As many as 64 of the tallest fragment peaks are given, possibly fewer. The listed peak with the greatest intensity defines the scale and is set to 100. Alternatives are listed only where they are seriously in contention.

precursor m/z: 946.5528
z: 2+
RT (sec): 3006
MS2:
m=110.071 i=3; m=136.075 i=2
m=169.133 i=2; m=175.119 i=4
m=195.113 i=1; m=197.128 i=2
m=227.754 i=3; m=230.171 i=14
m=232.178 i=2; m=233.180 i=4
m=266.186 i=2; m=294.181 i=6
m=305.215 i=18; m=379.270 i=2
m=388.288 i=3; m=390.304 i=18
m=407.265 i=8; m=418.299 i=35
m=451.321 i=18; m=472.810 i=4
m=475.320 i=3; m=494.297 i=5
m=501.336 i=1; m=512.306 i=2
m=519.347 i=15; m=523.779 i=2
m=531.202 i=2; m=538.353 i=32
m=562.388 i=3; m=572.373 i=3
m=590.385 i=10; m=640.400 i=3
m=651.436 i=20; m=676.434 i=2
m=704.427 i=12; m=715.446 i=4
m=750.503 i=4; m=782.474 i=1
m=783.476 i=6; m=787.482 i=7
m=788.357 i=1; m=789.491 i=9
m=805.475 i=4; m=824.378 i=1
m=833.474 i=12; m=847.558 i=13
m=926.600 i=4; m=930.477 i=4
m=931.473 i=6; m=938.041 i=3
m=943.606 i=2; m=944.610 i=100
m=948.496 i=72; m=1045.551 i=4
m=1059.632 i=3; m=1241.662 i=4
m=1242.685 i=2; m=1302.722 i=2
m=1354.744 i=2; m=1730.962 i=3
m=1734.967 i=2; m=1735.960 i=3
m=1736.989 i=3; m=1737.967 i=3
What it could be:
1. [+304.2071]-ITANEDPPVISK[+304.2071] (almost certain, 99%)
Mods: a TMTpro tag on the N-terminus and a TMTpro tag on K12
Calculated mass: 1891.0912 Da
Mass error: -0.1 ppm
Intensity explained: 82%
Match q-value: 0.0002
Taxon: Homo sapiens
Observed mass: 1891.091 Da
Residues whose order the peaks leave open: none
What each peak is:
  169.133 int PV-CO
  195.113 int PP
  197.128 int PV
  294.181 int PPV
  305.215 cleaved tag
  390.304 a1
  407.265 int PPVI
  418.299 b1
  451.321 y1
  472.810 y6^2
  494.297 int PPVIS
  501.336 b2-H2O
  519.347 b2
  538.353 y2
  562.388 a3
  572.373 b3-H2O
  590.385 b3
  651.436 y3
  676.434 a4
  704.427 b4
  750.503 y4
  805.475 a5
  833.474 b5
  847.558 y5
  926.600 y6-H2O
  930.477 b6-H2O
  931.473 b6-NH3
  938.041 prec-NH3^2
  944.610 y6
  948.496 b6
  1045.551 b7
  1059.632 y7
  1241.662 b9
  1302.722 y9
  1354.744 b10

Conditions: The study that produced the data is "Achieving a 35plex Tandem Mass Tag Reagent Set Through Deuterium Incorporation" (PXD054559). Biological source: Homo sapiens. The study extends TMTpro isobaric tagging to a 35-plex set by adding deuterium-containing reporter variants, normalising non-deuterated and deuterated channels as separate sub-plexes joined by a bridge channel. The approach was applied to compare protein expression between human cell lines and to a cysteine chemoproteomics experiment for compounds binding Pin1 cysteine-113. Recorded for this sample: material: cells. The digesting enzyme was trypsin. Fragmentation = HCD.